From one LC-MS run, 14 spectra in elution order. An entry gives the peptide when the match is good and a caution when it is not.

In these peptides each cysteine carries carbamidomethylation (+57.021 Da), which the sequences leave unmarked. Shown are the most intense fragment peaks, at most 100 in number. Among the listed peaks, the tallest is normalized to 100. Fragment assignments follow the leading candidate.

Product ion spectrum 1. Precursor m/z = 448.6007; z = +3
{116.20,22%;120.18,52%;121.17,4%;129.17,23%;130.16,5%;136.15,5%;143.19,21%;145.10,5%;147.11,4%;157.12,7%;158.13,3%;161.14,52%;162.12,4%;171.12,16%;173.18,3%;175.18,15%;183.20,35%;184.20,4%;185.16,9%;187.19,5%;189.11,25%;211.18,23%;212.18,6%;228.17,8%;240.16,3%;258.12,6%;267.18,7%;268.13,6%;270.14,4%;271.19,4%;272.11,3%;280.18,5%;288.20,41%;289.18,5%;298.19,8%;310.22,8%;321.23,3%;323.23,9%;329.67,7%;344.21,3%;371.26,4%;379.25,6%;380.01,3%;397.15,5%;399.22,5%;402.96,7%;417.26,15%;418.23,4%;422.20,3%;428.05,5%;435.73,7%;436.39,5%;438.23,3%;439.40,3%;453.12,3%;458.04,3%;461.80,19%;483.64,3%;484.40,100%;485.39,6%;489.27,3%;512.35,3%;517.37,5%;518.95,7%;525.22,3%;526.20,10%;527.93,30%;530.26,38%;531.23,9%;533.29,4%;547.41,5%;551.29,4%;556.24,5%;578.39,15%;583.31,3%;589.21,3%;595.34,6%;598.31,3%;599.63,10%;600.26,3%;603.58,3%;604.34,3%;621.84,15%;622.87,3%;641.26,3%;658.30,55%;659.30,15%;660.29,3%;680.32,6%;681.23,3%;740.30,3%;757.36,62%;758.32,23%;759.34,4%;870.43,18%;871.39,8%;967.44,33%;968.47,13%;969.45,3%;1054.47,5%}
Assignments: none made
Rank 1: not identified

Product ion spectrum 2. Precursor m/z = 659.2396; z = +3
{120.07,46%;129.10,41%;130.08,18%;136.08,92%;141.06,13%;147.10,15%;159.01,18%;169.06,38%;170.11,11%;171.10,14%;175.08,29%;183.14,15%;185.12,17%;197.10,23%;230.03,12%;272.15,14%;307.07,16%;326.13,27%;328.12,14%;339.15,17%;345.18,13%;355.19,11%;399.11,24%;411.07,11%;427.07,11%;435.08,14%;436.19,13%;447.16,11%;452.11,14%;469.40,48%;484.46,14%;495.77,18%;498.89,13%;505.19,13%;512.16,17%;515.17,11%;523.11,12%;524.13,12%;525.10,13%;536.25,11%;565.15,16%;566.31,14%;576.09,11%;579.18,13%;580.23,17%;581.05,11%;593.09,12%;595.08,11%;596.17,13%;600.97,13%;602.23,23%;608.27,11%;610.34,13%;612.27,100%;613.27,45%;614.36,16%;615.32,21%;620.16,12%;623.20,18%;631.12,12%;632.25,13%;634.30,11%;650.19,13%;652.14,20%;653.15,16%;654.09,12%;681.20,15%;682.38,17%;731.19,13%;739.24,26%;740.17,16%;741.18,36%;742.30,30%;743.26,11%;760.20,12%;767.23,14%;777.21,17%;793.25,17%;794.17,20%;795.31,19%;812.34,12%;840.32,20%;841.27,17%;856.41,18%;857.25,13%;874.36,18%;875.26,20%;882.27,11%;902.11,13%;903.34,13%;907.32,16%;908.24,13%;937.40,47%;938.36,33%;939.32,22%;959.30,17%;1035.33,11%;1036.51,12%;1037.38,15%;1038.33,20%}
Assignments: none made
Rank 1: no peptide assigned

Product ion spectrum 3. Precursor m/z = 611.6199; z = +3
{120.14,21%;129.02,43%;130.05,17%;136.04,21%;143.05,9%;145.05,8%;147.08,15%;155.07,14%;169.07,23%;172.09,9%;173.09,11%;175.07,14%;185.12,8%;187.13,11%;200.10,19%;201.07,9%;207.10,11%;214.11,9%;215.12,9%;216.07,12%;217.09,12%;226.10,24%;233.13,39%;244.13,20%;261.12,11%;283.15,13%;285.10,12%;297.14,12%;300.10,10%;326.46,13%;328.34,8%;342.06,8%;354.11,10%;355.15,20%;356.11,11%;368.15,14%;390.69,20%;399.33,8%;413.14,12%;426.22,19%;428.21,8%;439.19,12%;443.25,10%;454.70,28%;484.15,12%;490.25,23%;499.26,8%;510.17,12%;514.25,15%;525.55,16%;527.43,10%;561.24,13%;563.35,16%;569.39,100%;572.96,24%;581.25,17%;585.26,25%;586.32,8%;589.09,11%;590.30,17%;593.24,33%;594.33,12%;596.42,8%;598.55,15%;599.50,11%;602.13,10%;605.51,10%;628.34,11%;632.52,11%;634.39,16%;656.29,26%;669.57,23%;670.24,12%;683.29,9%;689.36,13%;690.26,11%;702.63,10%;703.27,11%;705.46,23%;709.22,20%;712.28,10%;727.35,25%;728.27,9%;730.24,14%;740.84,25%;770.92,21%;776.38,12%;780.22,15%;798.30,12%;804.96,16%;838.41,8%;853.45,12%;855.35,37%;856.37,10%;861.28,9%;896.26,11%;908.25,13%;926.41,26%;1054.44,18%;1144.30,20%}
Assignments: a1 at 120.14 | y1-H2O at 129.02 | Imm-Y at 136.04 | y1 at 147.08 | a2 at 233.13 | b2 at 261.12 | y9++ at 572.96 | y4 at 593.24 | y4 iso1 at 594.33 | b12++ at 669.57 | b6 at 689.36 | y5 or y12++ at 730.24 | b8-H2O at 855.35 | b8-H2O iso1 at 856.37 | y6 at 861.28
Rank 1: M(ox)INGQEPSVMHPWYK
ID confidence: favoured
Could also be: MINGQEPSVM(ox)HPWYK (outside chance)
The peaks do not settle the modification site.

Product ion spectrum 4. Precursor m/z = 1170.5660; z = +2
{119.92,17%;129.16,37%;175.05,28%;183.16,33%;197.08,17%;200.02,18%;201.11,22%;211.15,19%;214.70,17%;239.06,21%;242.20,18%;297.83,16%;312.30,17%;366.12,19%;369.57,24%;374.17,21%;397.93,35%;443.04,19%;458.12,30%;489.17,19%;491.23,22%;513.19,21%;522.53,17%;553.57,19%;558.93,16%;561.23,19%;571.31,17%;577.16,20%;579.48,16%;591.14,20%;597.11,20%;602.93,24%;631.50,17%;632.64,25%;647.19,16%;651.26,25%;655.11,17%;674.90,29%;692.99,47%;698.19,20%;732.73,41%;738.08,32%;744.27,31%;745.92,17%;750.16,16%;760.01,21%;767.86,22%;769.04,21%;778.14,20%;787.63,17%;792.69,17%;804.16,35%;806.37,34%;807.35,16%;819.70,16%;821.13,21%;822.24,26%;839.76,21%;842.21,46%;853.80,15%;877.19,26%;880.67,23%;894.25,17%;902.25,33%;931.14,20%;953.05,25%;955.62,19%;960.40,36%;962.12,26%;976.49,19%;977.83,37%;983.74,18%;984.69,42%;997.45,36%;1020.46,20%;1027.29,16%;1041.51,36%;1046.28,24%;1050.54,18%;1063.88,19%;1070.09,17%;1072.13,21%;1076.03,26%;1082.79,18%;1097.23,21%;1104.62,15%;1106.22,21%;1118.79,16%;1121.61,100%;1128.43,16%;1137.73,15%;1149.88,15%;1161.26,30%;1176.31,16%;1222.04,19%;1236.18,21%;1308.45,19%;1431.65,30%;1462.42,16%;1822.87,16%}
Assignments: none made
Rank 1: no peptide assigned

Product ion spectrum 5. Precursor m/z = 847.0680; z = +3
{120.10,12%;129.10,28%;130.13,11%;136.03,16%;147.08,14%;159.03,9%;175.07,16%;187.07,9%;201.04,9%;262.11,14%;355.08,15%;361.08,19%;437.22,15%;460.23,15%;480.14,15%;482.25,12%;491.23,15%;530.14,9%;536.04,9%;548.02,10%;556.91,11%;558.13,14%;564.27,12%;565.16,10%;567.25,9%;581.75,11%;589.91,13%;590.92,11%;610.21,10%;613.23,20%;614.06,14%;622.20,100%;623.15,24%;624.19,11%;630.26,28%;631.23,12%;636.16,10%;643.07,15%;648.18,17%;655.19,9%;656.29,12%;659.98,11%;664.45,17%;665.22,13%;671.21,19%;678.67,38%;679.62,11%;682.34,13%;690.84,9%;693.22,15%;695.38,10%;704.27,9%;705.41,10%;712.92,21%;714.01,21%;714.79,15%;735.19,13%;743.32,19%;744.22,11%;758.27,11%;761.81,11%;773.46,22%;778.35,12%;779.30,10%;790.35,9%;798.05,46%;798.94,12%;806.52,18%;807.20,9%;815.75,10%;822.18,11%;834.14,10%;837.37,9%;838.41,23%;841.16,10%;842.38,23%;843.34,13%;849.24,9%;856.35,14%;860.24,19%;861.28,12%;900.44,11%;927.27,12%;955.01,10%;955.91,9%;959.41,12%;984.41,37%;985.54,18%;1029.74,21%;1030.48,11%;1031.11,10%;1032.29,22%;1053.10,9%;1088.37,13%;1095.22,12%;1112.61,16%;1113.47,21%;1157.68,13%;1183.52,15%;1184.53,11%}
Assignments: y1 at 147.08 | y2 at 262.11 | y3 at 361.08 | y4 at 460.23 | b8++ at 491.23 | y11++ at 556.91 | b10++ at 622.20 | y6 at 630.26 | y6 iso1 at 631.23 | b11++ at 678.67 | b5 at 693.22 | y7 at 743.32 | y7 iso1 at 744.22 | b13++ at 778.35 | precursor-H2O+++ at 841.16 | b15++ at 842.38 | y8 at 856.35 | y10 at 984.41 | y10 iso1 at 985.54 | y20++ at 1053.10 | y11 at 1112.61 | y12 at 1183.52 | y12 iso1 at 1184.53
Rank 1: HCHEESSNM(ox)DLAQGALLGLVVDK
ID confidence: secure
Could also be: -
Chemical formula: C105H171N31O38S2
Order not shown by the fragments: H1-H3, S6-N8, M9-D10, G14-A15, G18-L19

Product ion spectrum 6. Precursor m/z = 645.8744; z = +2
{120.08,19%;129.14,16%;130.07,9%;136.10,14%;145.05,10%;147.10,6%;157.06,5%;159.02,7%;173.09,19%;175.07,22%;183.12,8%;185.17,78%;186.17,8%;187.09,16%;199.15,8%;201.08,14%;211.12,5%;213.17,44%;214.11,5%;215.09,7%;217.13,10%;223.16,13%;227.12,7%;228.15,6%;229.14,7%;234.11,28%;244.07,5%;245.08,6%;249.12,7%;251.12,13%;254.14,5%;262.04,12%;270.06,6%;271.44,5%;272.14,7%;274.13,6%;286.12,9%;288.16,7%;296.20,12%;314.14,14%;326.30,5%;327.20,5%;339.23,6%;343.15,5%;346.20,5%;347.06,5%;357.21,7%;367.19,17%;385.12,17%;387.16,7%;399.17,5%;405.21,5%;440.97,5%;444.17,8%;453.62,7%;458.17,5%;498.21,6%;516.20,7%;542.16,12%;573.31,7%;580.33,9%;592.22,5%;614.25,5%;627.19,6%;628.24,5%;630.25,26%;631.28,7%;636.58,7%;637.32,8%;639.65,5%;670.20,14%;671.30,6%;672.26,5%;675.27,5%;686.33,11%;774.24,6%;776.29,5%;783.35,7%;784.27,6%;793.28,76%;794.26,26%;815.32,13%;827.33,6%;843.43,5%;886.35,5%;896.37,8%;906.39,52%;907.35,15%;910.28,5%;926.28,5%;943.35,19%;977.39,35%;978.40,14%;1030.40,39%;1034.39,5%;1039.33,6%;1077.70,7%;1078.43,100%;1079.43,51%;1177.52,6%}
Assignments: Imm-Y at 136.10 | y1-H2O at 157.06 | y1 at 175.07 | a2 at 185.17 | b2 at 213.17 | y2-H2O at 270.06 | a3 at 286.12 | y2 at 288.16 | b3-H2O at 296.20 | b3 at 314.14 | a4 at 357.21 | b4-H2O at 367.19 | b4 at 385.12 | y3 at 387.16 | y7++ at 453.62 | y4 at 516.20 | y10-H2O++ at 580.33 | y5 at 630.25 | y5 iso1 at 631.28 | y6-NH3 at 776.29 | y6 at 793.28 | y6 iso1 at 794.26 | b8-H2O at 886.35 | y7 at 906.39 | y7 iso1 at 907.35 | y8 at 977.39 | y8 iso1 at 978.40 | y9 at 1078.43 | y9 iso1 at 1079.43 | y10 at 1177.52
Rank 1: IVTAIYNEVLR
ID confidence: secure
Could also be: -
Chemical formula: C59H99N15O17
Order not shown by the fragments: none

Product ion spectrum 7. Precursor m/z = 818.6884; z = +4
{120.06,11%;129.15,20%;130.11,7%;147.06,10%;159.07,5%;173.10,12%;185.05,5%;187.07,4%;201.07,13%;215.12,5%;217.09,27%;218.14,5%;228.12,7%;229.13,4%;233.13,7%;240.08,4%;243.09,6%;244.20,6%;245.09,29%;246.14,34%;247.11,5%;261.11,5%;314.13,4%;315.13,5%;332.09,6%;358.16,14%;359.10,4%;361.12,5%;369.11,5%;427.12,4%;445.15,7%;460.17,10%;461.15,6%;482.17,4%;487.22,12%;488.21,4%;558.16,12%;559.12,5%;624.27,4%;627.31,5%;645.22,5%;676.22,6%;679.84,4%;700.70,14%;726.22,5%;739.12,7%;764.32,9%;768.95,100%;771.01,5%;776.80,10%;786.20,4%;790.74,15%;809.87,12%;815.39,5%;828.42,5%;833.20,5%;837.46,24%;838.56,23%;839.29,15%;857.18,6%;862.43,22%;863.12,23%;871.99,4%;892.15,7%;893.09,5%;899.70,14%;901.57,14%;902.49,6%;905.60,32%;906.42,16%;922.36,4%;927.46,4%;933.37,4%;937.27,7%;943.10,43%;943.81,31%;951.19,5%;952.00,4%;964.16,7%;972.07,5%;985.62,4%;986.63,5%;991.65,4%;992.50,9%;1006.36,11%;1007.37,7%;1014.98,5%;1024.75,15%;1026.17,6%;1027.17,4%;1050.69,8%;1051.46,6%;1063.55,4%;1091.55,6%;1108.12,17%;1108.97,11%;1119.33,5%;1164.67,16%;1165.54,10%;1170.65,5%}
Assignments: Imm-F at 120.06 | y1-H2O at 129.15 | y1 at 147.06 | a2 at 173.10 | b2 at 201.07 | y2 at 246.14 | y3 at 361.12 | b4 at 445.15 | y4 at 460.17 | b5 or y5-NH3 at 558.16 | y6 at 676.22 | y21+++ at 776.80 | y22+++ at 809.87 | y15++ at 837.46 | y16++ at 901.57 | y25+++ at 905.60 | y26+++ at 943.10 | y17++ at 951.19 | y27+++ at 992.50 | y9 at 1006.36 | y9 iso1 at 1007.37 | y28+++ at 1024.75 | y19++ at 1050.69 | y20++ at 1108.12 | y21++ at 1164.67
Rank 1: ISPFLEASVIDAQVKPTLDKLNTDTDVDVK
ID confidence: secure
Could also be: -
Chemical formula: C145H239N35O50
Order not shown by the fragments: I1-S2, E6-S8, A12-Q13, P16-L21, N22-D24, T25-D26

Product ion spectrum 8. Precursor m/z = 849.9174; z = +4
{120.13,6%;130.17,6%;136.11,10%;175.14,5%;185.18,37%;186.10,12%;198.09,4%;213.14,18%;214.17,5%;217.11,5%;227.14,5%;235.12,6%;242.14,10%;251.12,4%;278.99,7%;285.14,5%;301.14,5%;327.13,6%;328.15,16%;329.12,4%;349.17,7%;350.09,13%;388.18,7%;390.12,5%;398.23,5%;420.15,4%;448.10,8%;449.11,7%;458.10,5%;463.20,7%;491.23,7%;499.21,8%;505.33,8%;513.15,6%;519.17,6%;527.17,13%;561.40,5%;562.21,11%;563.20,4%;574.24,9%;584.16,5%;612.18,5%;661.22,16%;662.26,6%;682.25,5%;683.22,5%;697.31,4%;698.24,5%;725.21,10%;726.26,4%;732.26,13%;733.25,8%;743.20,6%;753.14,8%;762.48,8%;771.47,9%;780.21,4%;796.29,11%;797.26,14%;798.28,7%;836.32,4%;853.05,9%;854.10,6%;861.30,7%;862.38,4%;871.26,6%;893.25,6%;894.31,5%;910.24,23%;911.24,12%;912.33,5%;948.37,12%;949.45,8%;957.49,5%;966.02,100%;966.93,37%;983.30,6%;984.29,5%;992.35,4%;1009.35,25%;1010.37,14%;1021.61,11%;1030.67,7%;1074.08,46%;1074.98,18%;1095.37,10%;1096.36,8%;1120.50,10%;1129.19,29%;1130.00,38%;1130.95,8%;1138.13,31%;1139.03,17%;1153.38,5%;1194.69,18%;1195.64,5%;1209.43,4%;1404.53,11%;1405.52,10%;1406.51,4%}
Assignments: Imm-F at 120.13 | Imm-Y at 136.11 | y1 at 175.14 | a2 at 185.18 | b2 at 213.14 | b3 at 328.15 | y3 at 388.18 | b4 at 491.23 | b9++ at 505.33 | b5 at 562.21 | b5 iso1 at 563.20 | y4 at 574.24 | y5 at 661.22 | y5 iso1 at 662.26 | b6 at 725.21 | b6 iso1 at 726.26 | y6 at 732.26 | y6 iso1 at 733.25 | y13++ at 771.47 | b7 at 796.29 | y14++ at 853.05 | y7 at 861.30 | y7 iso1 at 862.38 | b8-NH3 at 893.25 | b8 at 910.24 | b8 iso1 at 911.24 | y8 at 948.37 | y8 iso1 at 949.45 | y16++ at 966.02 | b9-NH3 at 992.35 | b9 at 1009.35 | b9 iso1 at 1010.37 | y17-H2O++ at 1021.61 | y17++ at 1030.67 | y18++ at 1074.08 | y9 at 1095.37 | y9 iso1 at 1096.36 | y19++ at 1138.13 | y20++ at 1194.69 | y12 at 1404.53 | y12 iso1 at 1405.52
Rank 1: VIDYAYANVIQSEPEYHPVLFSEASWNVR
ID confidence: secure
Could also be: -
Chemical formula: C157H226N38O47
Order not shown by the fragments: V1-I2, P14-E15, P18-L20, N27-V28

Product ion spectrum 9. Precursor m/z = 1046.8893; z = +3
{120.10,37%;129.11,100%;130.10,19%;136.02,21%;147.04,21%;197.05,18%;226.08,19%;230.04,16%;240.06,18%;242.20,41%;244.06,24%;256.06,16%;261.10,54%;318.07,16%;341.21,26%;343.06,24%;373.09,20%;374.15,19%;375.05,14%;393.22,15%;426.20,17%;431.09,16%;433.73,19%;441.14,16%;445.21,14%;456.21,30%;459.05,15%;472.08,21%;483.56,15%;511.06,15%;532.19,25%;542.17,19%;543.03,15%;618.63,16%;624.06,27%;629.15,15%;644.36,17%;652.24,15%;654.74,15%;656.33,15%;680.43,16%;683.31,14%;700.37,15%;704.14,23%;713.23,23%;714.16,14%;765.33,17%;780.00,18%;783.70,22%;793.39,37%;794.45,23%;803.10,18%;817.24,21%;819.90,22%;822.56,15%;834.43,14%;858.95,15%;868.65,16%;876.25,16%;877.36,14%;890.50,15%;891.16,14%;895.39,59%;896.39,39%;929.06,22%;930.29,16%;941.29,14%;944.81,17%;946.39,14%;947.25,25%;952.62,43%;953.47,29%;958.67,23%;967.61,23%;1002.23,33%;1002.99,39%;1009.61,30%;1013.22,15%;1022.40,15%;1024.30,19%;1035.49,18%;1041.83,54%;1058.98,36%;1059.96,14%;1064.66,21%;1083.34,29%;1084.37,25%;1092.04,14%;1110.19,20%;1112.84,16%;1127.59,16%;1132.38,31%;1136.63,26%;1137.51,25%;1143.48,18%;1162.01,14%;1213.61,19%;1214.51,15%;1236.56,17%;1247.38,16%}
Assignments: Imm-F at 120.10 | y1-H2O at 129.11 | Imm-Y at 136.02 | y1 at 147.04 | b2 at 242.20 | y2 at 261.10 | b3 at 341.21 | y4 at 445.21 | b4 at 456.21 | y5 at 532.19 | b6 at 713.23 | y14++ at 765.33 | y8 at 817.24 | b7 at 876.25 | b15++ at 890.50 | y16++ or y23+++ at 895.39 | y9 at 946.39 | b16++ at 947.25 | y17++ at 952.62 | y18++ at 1002.23 | y19++ at 1058.98 | y10 at 1083.34 | y10 iso1 at 1084.37 | y20++ at 1132.38 | b9 at 1136.63 | y21++ at 1213.61
Rank 1: LKVDQEYFLVNPYGLLYHEITASALNK
ID confidence: secure
Could also be: -
Chemical formula: C147H224N34O42
Order not shown by the fragments: L1-K2, Q5-E6, N11-Y13, G14-L15, I20-A22, A24-L25

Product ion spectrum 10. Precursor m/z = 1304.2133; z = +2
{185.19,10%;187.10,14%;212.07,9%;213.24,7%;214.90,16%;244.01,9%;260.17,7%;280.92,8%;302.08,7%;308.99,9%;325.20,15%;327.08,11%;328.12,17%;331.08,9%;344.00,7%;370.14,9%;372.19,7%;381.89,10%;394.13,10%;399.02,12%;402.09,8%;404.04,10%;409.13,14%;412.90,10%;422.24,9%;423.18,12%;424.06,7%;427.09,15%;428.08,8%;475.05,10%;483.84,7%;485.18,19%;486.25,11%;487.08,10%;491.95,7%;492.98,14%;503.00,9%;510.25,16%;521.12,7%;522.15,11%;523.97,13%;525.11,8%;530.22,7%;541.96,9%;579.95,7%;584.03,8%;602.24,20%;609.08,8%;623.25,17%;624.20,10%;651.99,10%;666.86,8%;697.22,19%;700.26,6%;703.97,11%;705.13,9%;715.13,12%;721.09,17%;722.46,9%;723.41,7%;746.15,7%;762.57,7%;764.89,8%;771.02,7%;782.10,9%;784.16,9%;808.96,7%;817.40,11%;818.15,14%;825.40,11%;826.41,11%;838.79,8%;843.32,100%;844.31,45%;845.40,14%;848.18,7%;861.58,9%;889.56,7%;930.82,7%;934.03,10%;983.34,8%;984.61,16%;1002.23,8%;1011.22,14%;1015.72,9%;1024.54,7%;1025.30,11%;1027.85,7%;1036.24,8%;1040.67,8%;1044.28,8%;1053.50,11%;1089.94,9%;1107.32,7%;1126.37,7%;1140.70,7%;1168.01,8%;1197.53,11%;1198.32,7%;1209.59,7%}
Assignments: a2 at 187.10 | b2 at 214.90 | b3 at 328.12 | y3-H2O at 404.04 | b4-H2O at 409.13 | y3 at 422.24 | b4 at 427.09 | b5-H2O at 510.25 | b6-H2O at 623.25 | b7-H2O at 722.46 | y6 at 746.15 | y7-H2O at 825.40 | y7 at 843.32 | y7 iso1 at 844.31 | y18++ at 1040.67
Rank 1: TIIVTIVHDMQVVDSLPPNLFQK
ID confidence: probable
Could also be: -
Chemical formula: C119H195N29O34S
Order not shown by the fragments: T1-I2, I6-L16, P18-L20, F21-K23

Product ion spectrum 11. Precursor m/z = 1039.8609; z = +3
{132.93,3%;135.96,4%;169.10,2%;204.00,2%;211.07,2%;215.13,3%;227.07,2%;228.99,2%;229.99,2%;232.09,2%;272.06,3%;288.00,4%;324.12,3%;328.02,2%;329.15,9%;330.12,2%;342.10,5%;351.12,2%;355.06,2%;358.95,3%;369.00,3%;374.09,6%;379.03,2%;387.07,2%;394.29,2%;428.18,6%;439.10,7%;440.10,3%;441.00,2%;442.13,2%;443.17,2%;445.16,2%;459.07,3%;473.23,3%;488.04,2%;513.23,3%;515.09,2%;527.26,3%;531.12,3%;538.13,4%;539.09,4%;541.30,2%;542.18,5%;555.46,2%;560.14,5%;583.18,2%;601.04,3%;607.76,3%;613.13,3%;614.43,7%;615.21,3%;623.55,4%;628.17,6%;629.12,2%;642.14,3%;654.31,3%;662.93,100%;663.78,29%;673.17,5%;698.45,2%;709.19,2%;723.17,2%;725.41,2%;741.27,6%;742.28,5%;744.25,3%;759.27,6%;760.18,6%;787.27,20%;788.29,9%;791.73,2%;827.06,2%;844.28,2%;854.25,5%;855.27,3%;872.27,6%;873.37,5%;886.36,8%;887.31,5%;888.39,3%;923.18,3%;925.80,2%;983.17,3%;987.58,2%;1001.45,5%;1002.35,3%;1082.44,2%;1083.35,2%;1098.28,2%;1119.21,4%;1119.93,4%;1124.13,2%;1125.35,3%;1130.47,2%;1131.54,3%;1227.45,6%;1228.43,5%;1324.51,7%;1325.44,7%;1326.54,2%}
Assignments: Imm-Y at 135.96 | b2 at 228.99 | y2 at 272.06 | y3 at 329.15 | b3 at 342.10 | y4 at 428.18 | b4 at 443.17 | y5 at 527.26 | b6-H2O at 583.18 | y12++ at 662.93 | b8-H2O at 741.27 | b8 at 759.27 | y7 at 787.27 | y7 iso1 at 788.29 | b9 at 872.27 | y8 at 886.36 | y9 at 1001.45 | y9 iso1 at 1002.35 | b11 at 1082.44 | y10 at 1130.47 | y11 at 1227.45 | y11 iso1 at 1228.43 | y12 at 1324.51 | y12 iso1 at 1325.44
Rank 1: IDITGTSALPLYVSMCAPPEDVPYVVGPR
ID confidence: secure
Could also be: -
Chemical formula: C140H221N33O43S2
Order not shown by the fragments: I1-D2, G5-A8, P10-L11, Y12-A17, P23-Y24, P28-R29

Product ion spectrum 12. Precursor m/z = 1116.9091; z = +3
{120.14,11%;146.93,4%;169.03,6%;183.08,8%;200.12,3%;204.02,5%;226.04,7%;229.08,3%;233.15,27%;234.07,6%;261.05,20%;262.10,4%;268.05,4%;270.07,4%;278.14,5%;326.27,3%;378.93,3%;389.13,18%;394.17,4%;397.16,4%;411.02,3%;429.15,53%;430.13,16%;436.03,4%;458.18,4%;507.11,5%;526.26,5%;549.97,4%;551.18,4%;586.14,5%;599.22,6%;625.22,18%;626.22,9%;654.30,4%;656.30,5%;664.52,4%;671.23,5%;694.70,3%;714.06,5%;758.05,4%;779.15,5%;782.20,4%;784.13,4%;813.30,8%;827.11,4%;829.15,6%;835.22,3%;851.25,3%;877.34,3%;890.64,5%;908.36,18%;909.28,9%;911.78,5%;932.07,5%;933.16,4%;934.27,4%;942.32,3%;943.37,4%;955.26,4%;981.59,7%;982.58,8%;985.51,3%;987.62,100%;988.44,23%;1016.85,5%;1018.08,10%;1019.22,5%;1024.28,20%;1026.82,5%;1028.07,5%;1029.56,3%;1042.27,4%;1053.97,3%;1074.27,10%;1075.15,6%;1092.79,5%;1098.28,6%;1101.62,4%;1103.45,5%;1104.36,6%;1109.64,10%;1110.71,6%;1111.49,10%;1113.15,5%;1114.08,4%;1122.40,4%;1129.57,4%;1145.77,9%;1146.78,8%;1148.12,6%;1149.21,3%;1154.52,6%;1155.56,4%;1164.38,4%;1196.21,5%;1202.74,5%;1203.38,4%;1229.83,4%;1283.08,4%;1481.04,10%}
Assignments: Imm-F at 120.14 | y1 at 146.93 | y2 at 204.02 | a2 at 233.15 | b2 at 261.05 | b3 at 389.13 | y4 at 429.15 | y4 iso1 at 430.13 | b5 at 599.22 | y6 at 625.22 | y6 iso1 at 626.22 | b6 at 656.30 | y8 at 908.36 | y8 iso1 at 909.28 | y16++ at 932.07 | y27+++ at 987.62 | y18++ at 1018.08 | y28-H2O+++ at 1024.28 | y19++ at 1074.27 | y21++ at 1145.77 | y23++ at 1283.08 | y27++ at 1481.04
Rank 1: FLQPIGQCDAALGDLLSELQRDPWPVPQGK
ID confidence: secure
Could also be: -
Chemical formula: C150H234N40O45S
Order not shown by the fragments: F1-L2, P4-I5, C8-D9, G13-D14, L15-D22, P23-W24, P25-V26, P27-Q28

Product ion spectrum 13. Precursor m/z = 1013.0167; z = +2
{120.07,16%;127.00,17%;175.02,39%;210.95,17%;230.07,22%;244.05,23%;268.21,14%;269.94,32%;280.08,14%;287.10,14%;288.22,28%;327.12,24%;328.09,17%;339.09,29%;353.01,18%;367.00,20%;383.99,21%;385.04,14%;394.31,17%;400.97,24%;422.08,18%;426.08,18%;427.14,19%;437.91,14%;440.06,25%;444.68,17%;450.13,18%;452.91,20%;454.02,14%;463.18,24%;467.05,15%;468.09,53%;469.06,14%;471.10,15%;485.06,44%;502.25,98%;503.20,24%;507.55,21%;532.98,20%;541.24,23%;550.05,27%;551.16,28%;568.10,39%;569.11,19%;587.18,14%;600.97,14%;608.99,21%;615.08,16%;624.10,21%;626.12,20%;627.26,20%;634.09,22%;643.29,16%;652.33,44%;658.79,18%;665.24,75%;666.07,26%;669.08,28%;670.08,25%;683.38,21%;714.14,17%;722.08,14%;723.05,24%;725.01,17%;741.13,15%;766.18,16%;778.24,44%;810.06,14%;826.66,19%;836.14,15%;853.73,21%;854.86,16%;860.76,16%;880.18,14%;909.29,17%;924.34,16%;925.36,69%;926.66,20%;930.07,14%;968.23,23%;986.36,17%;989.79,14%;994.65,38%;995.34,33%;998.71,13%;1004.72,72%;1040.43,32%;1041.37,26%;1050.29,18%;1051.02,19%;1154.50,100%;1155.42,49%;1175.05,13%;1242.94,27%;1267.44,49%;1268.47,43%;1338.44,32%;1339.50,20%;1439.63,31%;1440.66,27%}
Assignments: Imm-F at 120.07 | a2 at 127.00 | y1 at 175.02 | b3 at 269.94 | b4-NH3 at 367.00 | b4 at 383.99 | b5-H2O at 467.05 | b5-NH3 at 468.09 | b5-NH3 iso1 at 469.06 | b5 at 485.06 | y4 at 502.25 | y4 iso1 at 503.20 | b6-H2O at 568.10 | y5 at 665.24 | y5 iso1 at 666.07 | b7-H2O at 669.08 | b8-NH3 at 741.13 | y6 at 778.24 | y7 at 925.36 | y8 at 1040.43 | y8 iso1 at 1041.37 | y9 at 1154.50 | y9 iso1 at 1155.42 | y10 at 1267.44 | y10 iso1 at 1268.47 | y11 at 1338.44 | y11 iso1 at 1339.50 | y12 at 1439.63 | y12 iso1 at 1440.66
Rank 1: GPDNTTTALNDFLYTLLR
ID confidence: secure
Could also be: -
Chemical formula: C90H141N23O30
Order not shown by the fragments: G1-D3, T15-L17

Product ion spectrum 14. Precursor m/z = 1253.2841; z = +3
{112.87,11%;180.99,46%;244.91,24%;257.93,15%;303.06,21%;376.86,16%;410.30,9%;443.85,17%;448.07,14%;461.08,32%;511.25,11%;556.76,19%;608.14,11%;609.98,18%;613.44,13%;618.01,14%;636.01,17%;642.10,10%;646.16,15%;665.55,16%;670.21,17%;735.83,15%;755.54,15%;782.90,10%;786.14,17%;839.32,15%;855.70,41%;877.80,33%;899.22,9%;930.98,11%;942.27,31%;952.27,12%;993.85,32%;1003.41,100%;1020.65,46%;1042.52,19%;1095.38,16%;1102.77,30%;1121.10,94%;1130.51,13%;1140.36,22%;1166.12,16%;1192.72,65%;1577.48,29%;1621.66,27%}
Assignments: none made
Rank 1: no peptide assigned

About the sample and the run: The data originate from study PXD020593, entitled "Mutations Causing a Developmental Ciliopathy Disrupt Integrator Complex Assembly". The study's record names Drosophila melanogaster and Homo sapiens. Digestion protease: trypsin. The instrument was Orbitrap Fusion. Fragment masses are of low resolution, good to about 0.5 m/z.